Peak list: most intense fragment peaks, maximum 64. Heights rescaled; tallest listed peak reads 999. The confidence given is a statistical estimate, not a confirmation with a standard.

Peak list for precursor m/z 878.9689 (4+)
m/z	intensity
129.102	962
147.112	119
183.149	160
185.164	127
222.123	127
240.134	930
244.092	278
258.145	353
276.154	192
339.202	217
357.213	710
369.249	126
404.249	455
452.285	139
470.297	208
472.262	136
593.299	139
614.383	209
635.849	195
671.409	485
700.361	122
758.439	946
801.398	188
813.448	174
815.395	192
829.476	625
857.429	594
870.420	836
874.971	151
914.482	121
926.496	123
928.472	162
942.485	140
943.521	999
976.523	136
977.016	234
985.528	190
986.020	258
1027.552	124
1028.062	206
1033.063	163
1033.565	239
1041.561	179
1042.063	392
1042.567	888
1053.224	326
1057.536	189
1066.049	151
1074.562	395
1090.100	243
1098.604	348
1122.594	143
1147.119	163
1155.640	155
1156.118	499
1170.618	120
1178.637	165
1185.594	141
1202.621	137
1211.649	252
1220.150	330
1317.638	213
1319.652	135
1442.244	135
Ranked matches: {"EKVISDKDLELLLDRSDLIDQMNASGPIKEK": "99%"}
PTMs: none
Intensity explained: 73%
Backbone bonds with an ion: 18 of 30
Protein match: Lymphoid-specific helicase (HELLS, Q9NRZ9)
Protein's organism: Homo sapiens
Residues the ladder does not order: E1-K2, S5-E10, L12-D17, P27-I28
Matched peaks: {"147.112": "y1", "276.154": "y2", "404.249": "y3", "614.383": "y5", "671.409": "y6", "758.439": "y7", "829.476": "y8", "943.521": "y9", "472.262": "y9^2", "1074.562": "y10", "1202.621": "y11", "1317.638": "y12", "1178.637": "y21^2", "258.145": "b2", "357.213": "b3", "470.297": "b4", "635.849": "b11^2", "985.528": "b17^2", "1042.063": "b18^2", "1098.604": "b19^2", "1156.118": "b20^2", "1220.150": "b21^2", "129.102": "y1-18", "926.496": "y9-17", "1057.536": "y10-17", "1185.594": "y11-17", "593.299": "y11-17^2", "942.485": "y17-18^2", "240.134": "b2-18", "339.202": "b3-18", "452.285": "b4-18", "976.523": "b17-18^2", "977.016": "b17-17^2", "1033.063": "b18-18^2", "1033.565": "b18-17^2", "1090.100": "b19-17^2", "1147.119": "b20-18^2", "1211.649": "b21-17^2", "244.092": "int DQ", "1042.567": "b18^2+i"}

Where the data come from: This sample is of Homo sapiens origin. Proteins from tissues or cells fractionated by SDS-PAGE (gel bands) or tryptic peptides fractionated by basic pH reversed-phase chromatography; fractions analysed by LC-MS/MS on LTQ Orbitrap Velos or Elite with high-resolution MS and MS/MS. The sample: clinical group: histologically normal; time: fetal; material: ovary; extract: basic reversed-phase peptide fractionation; method: basic reversed-phase fractionation, LTQ Orbitrap Elite; fraction: 21. Proteins were subjected to digestion with trypsin. The technique used to fragment the peptides was HCD.